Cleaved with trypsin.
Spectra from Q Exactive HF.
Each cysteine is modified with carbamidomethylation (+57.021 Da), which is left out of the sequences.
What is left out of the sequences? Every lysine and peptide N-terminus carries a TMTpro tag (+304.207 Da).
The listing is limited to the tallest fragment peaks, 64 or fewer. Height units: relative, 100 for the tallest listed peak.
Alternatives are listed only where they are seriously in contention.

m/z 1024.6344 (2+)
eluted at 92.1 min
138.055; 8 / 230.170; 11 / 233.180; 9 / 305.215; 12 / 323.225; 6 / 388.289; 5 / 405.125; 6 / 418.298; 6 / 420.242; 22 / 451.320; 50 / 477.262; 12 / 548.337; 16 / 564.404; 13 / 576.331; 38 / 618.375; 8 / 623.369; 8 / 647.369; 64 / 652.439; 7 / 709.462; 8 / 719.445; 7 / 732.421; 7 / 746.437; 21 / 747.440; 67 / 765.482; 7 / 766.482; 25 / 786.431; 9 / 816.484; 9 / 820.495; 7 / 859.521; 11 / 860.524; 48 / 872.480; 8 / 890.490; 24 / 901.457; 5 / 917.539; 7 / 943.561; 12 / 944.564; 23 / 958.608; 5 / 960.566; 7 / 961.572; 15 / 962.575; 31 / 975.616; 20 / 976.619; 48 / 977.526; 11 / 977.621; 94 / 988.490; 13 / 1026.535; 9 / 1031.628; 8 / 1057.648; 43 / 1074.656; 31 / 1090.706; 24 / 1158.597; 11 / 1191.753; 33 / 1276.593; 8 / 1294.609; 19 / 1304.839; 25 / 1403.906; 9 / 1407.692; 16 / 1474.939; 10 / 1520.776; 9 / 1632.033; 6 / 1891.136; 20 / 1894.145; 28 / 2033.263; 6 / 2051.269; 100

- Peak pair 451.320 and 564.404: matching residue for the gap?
  The separation is 113.084, consistent with leucine or isoleucine (L/I) at residue mass 113.084.

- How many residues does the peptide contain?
  The peptide is 15 residues long.

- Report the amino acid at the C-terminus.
  Lysine, K.

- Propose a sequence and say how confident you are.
  1. DGVAVITLPLGGSIK	99%

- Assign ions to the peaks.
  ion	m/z
y1	451.320
y2	564.404
y5	765.482
y7	975.616
b1	420.242
b2	477.262
b3	576.331
b4	647.369
b5	746.437
b6	859.521
b7	960.566
a3	548.337
whole tag	305.215

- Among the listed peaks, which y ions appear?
  y1, y2, y5 and y7.

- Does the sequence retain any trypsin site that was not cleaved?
  No site was missed.